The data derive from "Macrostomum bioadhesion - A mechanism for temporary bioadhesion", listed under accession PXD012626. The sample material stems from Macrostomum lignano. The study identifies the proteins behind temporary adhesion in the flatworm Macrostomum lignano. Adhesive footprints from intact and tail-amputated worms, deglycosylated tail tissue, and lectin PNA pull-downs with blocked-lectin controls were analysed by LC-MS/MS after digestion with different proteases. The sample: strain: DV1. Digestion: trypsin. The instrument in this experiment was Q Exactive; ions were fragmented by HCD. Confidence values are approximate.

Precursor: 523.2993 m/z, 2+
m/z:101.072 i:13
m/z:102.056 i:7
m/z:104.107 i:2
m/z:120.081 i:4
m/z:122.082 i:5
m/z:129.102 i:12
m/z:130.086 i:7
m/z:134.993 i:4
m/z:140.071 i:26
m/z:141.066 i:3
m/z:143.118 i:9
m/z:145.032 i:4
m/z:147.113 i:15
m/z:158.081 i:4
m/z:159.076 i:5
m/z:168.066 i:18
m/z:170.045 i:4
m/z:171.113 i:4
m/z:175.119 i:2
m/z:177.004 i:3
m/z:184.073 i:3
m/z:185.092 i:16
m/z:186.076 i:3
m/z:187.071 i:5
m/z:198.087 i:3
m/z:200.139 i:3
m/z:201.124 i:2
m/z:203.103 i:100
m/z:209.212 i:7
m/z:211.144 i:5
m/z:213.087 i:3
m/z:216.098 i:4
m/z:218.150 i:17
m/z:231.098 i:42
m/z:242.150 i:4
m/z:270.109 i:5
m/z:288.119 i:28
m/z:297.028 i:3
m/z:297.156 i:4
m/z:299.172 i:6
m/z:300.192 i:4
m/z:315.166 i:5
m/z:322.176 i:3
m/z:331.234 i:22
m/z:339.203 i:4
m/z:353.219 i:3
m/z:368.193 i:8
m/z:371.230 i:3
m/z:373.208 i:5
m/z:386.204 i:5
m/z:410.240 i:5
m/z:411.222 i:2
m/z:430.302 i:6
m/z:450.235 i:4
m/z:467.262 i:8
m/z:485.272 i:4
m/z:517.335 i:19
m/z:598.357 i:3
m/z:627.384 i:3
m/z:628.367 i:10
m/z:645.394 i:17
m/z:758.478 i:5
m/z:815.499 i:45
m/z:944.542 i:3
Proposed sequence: TEGLQSVLAK - 99%
Modifications: none; Chemical formula: C45H80N12O16; Calculated monoisotopic mass: 1044.5815 Da; Precursor error: +2.4 ppm; Cleavages seen: 9 of 9; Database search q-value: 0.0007
Assigned peaks: [(101.072, "immonium Q"), (102.056, "immonium E"), (129.102, "y1-H2O"), (130.086, "y1-NH3"), (143.118, "internal GL-CO"), (147.113, "y1"), (159.076, "internal EG-CO"), (171.113, "internal GL"), (187.071, "internal EG"), (198.087, "internal QS-H2O"), (200.139, "y2-H2O"), (201.124, "y2-NH3"), (203.103, "a2"), (213.087, "b2-H2O"), (216.098, "internal QS"), (218.150, "y2"), (231.098, "b2"), (242.150, "internal LQ"), (270.109, "b3-H2O"), (288.119, "b3"), (297.156, "internal QSV-H2O"), (299.172, "internal GLQ"), (300.192, "internal SVL"), (315.166, "internal QSV"), (331.234, "y3"), (371.230, "y7-NH3^2"), (386.204, "internal GLQS"), (430.302, "y4"), (517.335, "y5"), (627.384, "y6-H2O"), (628.367, "y6-NH3"), (645.394, "y6"), (758.478, "y7"), (815.499, "y8"), (944.542, "y9")]